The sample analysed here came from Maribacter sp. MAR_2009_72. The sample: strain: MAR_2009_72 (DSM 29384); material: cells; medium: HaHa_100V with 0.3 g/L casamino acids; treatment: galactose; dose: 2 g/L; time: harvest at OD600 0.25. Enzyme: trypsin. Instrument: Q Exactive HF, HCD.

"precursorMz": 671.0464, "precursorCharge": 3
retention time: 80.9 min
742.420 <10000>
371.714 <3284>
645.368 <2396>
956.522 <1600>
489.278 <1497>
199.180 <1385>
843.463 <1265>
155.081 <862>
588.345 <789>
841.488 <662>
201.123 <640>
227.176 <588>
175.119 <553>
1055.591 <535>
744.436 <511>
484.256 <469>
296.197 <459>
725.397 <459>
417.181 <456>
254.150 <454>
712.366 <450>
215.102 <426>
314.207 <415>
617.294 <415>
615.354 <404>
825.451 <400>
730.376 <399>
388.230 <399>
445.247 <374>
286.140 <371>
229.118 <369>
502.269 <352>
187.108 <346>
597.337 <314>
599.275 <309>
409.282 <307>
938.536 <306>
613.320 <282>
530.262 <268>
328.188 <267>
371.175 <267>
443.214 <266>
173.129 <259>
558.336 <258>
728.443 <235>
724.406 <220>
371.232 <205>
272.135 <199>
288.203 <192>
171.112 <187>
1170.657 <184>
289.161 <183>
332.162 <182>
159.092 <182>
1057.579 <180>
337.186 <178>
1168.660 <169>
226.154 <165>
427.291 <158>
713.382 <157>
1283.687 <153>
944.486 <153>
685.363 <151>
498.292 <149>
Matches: {"LISLMGLDIVDVPGVTVNR": "near certain, 99%"}
Cleavages seen: 17 of 18 | Neutral mass: 2010.117 Da | Order not shown by the fragments: none
Assignments:
742.420 <10000> y7
371.714 <3284> y7^2+
645.368 <2396> y6
956.522 <1600> y9
489.278 <1497> y4
199.180 <1385> a2
843.463 <1265> b8
155.081 <862> internal PG
588.345 <789> y5
841.488 <662> y8
201.123 <640> internal IS
227.176 <588> b2
175.119 <553> y1
1055.591 <535> y10
744.436 <511> unknown
484.256 <469> unknown
296.197 <459> b3-H2O
725.397 <459> y7-NH3
417.181 <456> internal MGLD
254.150 <454> internal VPG
712.366 <450> unknown
215.102 <426> internal VD
314.207 <415> b3
617.294 <415> unknown
615.354 <404> b6
825.451 <400> b8-H2O
730.376 <399> unknown
388.230 <399> y3
445.247 <374> internal ISLM
286.140 <371> internal GLD
229.118 <369> internal LD
502.269 <352> unknown
187.108 <346> internal VD-CO
597.337 <314> b6-H2O
599.275 <309> unknown
409.282 <307> b4-H2O
938.536 <306> b9-H2O
613.320 <282> unknown
530.262 <268> unknown
328.188 <267> internal DIV
371.175 <267> unknown
443.214 <266> internal DIVD
173.129 <259> internal IS-CO
558.336 <258> b5
728.443 <235> b7
724.406 <220> y7-H2O
371.232 <205> unknown
272.135 <199> y2-NH3
288.203 <192> unknown
171.112 <187> internal GL
1170.657 <184> unknown
289.161 <183> y2
332.162 <182> internal SLM
159.092 <182> unknown
1057.579 <180> unknown
337.186 <178> unknown
1168.660 <169> y11
226.154 <165> unknown
427.291 <158> b4
713.382 <157> unknown
1283.687 <153> y12
944.486 <153> unknown
685.363 <151> unknown
498.292 <149> unknown